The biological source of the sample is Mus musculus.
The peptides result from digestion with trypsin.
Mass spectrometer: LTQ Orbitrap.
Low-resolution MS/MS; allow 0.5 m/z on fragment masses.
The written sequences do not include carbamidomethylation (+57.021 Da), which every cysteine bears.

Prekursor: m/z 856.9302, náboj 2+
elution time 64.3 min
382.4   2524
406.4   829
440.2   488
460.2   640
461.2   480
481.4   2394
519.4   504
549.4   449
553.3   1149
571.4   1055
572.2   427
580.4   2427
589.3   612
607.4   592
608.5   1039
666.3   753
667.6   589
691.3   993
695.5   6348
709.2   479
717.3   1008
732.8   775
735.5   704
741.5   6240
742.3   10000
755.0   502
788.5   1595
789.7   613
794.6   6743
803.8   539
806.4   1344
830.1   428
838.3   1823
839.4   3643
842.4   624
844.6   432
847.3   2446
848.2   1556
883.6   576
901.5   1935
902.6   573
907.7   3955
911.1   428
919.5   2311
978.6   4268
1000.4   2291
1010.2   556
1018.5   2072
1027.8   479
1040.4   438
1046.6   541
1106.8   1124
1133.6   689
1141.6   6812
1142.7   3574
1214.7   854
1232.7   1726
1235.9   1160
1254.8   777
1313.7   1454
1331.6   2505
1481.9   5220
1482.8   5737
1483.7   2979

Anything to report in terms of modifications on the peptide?
Yes; a heavy SILAC label on R16.

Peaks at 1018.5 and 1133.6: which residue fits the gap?
Observed 115.1, residue mass 115.0, matched to aspartate (D).

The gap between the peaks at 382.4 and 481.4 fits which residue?
The match is valine (V): gap 99.0, residue mass 99.1.

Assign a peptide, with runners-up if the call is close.
1. GFGTDEQAIVDVVSNR[Label:13C(6)] 99%

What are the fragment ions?
y3 at 382.4; y4 at 481.4; y5 at 580.4; y6 at 695.5; y7 at 794.6; y8 at 907.7; y9 at 978.6; y10 at 1106.8; y11 at 1235.9; y14(2+) at 755.0; b6 at 607.4; b7 at 735.5; b8 at 806.4; b9 at 919.5; b10 at 1018.5; b11 at 1133.6; b12 at 1232.7; b13 at 1331.6; b5-18 at 460.2; b6-18 at 589.3; b7-18 at 717.3; b8-18 at 788.5; b9-18 at 901.5; b10-18 at 1000.4; b12-18 at 1214.7; b13-18 at 1313.7

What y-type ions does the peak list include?
y3, y4, y5, y6, y7, y8, y9, y10, y11 and y14.

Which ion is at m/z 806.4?
The ion b8 accounts for m/z 806.4: the first 8 residues (GFGTDEQA), charge 1+.